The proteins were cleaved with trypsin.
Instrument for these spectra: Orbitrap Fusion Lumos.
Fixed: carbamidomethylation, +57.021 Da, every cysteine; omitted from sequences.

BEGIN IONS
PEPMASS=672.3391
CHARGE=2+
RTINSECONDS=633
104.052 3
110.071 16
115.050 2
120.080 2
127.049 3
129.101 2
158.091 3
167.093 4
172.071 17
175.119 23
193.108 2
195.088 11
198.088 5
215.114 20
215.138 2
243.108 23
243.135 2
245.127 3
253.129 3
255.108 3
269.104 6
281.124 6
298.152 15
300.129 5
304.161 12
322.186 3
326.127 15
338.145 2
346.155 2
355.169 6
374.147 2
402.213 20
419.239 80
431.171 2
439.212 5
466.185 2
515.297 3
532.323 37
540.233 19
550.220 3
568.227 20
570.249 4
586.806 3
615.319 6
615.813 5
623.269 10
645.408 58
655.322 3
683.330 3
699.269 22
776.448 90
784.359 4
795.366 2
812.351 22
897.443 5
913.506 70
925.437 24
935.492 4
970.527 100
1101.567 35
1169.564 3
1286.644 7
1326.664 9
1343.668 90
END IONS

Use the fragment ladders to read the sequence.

The neutral mass is 1342.664 Da for the 2+ precursor at m/z 672.3391.

y series, read from the C-terminus, starting from water plus a proton (19.018):
y1 175.119: +156.101 = R
y2 322.186: +147.067 = F
y3 419.239: +97.053 = P
y4 532.323: +113.084 = L/I
y5 645.408: +113.085 = L/I
y6 776.448: +131.040 = M
y7 913.506: +137.058 = H
y8 970.527: +57.021 = G
y9 1101.567: +131.040 = M
y? 1286.644: +185.077 = a gap (could be A + N, or G + Q, in either order)
From: last y ion; to: whole peptide (MH+); difference: 57.03 = G

Series: b; read from: N-terminus; start: a proton (1.007):
b? 115.050: +114.043 = a mass that would fit N, or G + G
b? 172.071: +57.021 = G
b? 243.108: +71.037 = A
b? 374.147: +131.039 = M
b? 431.171: +57.024 = G
b? 568.227: +137.056 = H
b? 699.269: +131.042 = M
b? 812.351: +113.082 = L/I
b? 925.437: +113.086 = L/I
b? 1169.564: +244.127 = a gap (could be F + P, or L/I + M, in either order)
MH+ minus water minus the last b ion: 156.10 = R

Across the two ladders, b 115.050 to the complement of y 1286.644: 57.02 = G

This spectrum was matched to GGGAMGHMLLPFR, which has a computed mass of 1342.664 Da. The mass differences alone cannot distinguish L from I.

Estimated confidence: high, 99%
Ion assignments:
  104.052 imm(M)
  110.071 imm(H)
  115.050 b2
  120.080 imm(F)
  158.091 y1-NH3
  167.093 GH-CO internal
  172.071 b3
  175.119 y1
  195.088 GH internal
  215.114 a4
  243.108 b4
  245.127 PF internal
  269.104 HM internal
  322.186 y2
  326.127 MGH internal
  346.155 a5
  374.147 b5
  402.213 y3-NH3
  419.239 y3
  431.171 b6
  439.212 GHML internal
  515.297 y4-NH3
  532.323 y4
  540.233 a7
  550.220 b7-H2O
  568.227 b7
  586.806 y10^2
  615.319 y11^2
  645.408 y5
  699.269 b8
  776.448 y6
  784.359 a9
  812.351 b9
  897.443 a10
  913.506 y7
  925.437 b10
  970.527 y8
  1101.567 y9
  1169.564 b12
  1286.644 y12
  1343.668 precursor